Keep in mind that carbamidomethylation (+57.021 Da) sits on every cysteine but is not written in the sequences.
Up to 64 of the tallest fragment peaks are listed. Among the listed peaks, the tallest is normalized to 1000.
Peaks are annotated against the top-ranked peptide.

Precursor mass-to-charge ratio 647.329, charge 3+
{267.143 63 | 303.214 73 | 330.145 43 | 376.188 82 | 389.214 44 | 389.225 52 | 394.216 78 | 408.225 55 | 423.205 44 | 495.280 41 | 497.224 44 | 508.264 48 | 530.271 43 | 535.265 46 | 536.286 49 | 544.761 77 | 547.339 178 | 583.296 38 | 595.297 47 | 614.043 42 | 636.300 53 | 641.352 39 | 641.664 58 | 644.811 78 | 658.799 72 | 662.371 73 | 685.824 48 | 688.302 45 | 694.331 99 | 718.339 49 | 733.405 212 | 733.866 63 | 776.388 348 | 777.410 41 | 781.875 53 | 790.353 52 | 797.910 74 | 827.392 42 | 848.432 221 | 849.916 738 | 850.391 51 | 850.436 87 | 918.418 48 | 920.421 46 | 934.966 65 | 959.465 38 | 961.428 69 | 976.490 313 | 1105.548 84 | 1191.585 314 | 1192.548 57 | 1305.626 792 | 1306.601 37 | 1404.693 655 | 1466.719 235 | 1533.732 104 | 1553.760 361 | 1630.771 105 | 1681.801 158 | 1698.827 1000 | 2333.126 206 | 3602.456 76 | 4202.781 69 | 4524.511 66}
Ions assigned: 303.214 y2 +KR; 547.339 y4 +ML; 662.371 y5 +D; 733.405 y6 +A; 848.432 y7 +D; 976.490 y8 +Q; 1191.585 y10 +SQ; 1305.626 y11 +N; 1404.693 y12 +V; 776.388 y13++ +F; 1698.827 y14 +F; 849.916 y14++; 934.966 y16++ +GI; 389.214 b4; 536.286 b5 +F; 959.465 y8-NH3; 694.331 y12-NH3++; 1681.801 y14-NH3; 394.216 FFV internal; 408.225 IFF internal
Candidate peptides:
  AGIFFVNSQQDADMLKR: very strong, 99%
Modifications: none; Cleavages seen: 12 of 16; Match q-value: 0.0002

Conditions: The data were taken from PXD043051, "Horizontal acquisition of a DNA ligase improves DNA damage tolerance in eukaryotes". Species of origin: Adineta vaga. Bdelloid rotifer Adineta vaga was exposed to X-ray radiation and its soluble proteome was compared with non-irradiated animals at several times after irradiation. The aim was to find proteins induced by ionizing radiation, such as a horizontally acquired DNA ligase. The sample: material: whole animal soluble protein extract. The digesting enzyme was trypsin. Mass spectrometer used: timsTOF Pro.